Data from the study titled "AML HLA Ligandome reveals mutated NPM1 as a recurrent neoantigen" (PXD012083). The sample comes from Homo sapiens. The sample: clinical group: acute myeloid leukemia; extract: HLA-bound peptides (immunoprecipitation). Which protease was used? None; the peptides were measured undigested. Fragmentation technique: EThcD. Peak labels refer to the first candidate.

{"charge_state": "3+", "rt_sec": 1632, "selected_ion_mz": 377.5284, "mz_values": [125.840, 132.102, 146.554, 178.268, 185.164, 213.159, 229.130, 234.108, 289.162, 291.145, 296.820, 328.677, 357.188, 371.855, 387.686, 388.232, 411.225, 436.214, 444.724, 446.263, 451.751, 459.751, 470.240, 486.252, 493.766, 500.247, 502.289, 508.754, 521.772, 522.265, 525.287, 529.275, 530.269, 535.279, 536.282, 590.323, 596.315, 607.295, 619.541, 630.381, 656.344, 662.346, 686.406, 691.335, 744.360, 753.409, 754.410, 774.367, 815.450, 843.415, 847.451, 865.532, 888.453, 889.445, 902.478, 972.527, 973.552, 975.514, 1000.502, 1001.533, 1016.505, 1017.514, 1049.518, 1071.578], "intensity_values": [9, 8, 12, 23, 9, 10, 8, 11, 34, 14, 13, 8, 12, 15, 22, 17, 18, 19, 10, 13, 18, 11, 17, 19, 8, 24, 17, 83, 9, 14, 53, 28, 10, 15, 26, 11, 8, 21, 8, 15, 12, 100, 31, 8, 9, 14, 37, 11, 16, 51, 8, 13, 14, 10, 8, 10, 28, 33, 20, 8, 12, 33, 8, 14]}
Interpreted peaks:
ion	m/z
y1	132.102
y4	486.252
z4	470.240
z5	607.295
z6	744.360
z7	843.415
b6	774.367
b6^2	387.686
b7^2	436.214
b8^2	500.247
c2	289.162
c3	388.232
c4	525.287
c5	662.346
c7	888.453
c7^2	444.724
c8	1016.505
c8^2	508.754
precursor-17^3	371.855
Candidate: DRVHHEPQL (0.99)
PTMs: none; Formula: C48H75N17O15; Calculated mass: 1129.5629 Da; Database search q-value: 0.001; From protein: Calumenin (CALU, O43852); Location: 26-34; Protein's organism: Homo sapiens; Measured neutral mass: 1129.563 Da; Order taken from the database: D1-R2